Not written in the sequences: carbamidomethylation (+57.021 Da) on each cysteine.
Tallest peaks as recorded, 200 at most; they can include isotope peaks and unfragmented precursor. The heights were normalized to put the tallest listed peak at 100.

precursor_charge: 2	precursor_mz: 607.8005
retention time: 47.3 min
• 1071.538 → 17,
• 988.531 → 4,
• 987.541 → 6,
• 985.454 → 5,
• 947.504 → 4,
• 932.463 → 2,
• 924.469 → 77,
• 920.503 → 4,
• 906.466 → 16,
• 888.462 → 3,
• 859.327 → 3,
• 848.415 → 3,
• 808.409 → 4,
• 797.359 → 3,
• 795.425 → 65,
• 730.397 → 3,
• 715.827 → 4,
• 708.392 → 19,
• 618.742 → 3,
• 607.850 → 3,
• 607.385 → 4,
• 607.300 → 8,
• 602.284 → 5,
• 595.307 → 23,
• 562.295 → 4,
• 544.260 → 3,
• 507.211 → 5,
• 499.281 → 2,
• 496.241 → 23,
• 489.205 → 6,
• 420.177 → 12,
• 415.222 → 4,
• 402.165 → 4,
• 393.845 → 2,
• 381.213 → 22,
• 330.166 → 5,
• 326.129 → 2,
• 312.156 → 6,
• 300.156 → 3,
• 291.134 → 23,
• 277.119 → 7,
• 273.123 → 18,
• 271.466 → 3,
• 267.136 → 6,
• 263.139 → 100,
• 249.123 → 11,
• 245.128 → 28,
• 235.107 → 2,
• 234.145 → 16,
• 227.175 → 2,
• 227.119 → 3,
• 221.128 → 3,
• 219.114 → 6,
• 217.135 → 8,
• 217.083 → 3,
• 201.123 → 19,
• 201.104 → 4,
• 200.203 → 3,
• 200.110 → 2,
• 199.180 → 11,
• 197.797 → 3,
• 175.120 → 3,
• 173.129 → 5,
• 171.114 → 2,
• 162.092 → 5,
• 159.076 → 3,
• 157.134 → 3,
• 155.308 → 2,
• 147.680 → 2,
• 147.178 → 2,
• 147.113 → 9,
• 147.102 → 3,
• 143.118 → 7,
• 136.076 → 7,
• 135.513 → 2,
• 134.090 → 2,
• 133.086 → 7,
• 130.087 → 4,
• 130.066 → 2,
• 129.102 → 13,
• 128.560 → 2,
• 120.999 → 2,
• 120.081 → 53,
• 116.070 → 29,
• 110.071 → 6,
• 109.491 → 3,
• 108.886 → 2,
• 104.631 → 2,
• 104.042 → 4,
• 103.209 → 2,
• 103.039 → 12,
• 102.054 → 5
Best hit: [+42.0106]-TFESLVDFSK - 0.99
Mods: acetylation on the N-terminus | Calculated monoisotopic mass: 1213.5867 Da | Explained intensity: 69% | Protein: Hydroxyacyl-coenzyme A dehydrogenase, mitochondrial (HADH, Q16836) | Residues: 193-202 | Protein's organism: Homo sapiens | Neutral mass: 1213.586 Da
Peak annotations: 263.14 a2 | 924.47 y8 | 795.43 y7 | 120.08 imm(F) | 116.07 a1 | 595.31 y5 | 291.13 b2 | 496.24 y4 | 381.21 y3 | 201.12 int SL | 708.39 y6 | 273.12 b2-H2O | 1071.54 y9 | 234.15 y2 | 129.10 y1-H2O | 420.18 b3 | 249.12 int FE-CO | 147.11 y1 | 277.12 int FE | 312.16 int ESL-H2O | 102.05 imm(E) | 330.17 int ESL | 602.28 b5-H2O | 507.21 b4 | 173.13 int SL-CO | 130.09 y1-NH3 | 415.22 int SLVD | 402.17 b3-H2O | 217.08 int ES | 235.11 int FS

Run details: Species sampled: Homo sapiens. Protease: trypsin. Fragmentation was done with HCD.